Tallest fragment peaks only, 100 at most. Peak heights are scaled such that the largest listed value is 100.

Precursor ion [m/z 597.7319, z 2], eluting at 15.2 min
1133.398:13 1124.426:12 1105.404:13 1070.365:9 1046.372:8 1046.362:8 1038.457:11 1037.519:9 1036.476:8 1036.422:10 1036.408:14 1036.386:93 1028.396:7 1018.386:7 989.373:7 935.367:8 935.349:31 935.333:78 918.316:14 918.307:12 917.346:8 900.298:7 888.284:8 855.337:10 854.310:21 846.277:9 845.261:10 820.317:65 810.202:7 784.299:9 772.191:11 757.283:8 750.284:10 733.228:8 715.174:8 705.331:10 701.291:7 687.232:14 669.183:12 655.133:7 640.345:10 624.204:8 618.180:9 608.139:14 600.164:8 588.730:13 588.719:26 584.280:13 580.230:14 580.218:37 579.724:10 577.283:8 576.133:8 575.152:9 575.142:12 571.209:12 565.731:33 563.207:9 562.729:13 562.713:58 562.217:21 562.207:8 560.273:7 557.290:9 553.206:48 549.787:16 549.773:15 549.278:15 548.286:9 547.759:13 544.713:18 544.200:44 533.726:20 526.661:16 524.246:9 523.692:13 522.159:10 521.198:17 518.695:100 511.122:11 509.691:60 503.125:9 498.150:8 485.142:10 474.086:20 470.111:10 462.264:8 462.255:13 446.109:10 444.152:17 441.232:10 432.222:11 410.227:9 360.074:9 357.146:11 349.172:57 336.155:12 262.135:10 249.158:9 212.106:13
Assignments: 262.135: y2, 349.172: y3, 462.255: y4, 577.283: y5, 820.317: y6, 935.333: y7, 1036.386: y8, 518.695: y8++, 562.217: y9++, 618.180: b5, 846.277: b7, 918.316: y7-NH3, 1018.386: y8-H2O, 509.691: y8-H2O++, 1105.404: y9-H2O, 553.206: y9-H2O++, 357.146: b4-H2O, 600.164: b5-H2O, 588.730: p-H2O++
Candidate peptides:
1. ASTDY[Phospho]DLSDK | 99%
Monoisotopic mass: 1193.4489 Da
Mass error: +0.3 ppm
Intensity explained: 38%
Source protein: Large ribosomal subunit protein uL3 (RPL3, P39023)
Peptide ends: one end was not made by the enzyme
Order taken from the database: D9-K10

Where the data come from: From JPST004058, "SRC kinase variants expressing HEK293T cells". Sampled organism(s): Homo sapiens. Sample details: strain: HEK293T; material: cell lysate; extract: TiO2 phosphopeptide enrichment. For digestion, trypsin was used.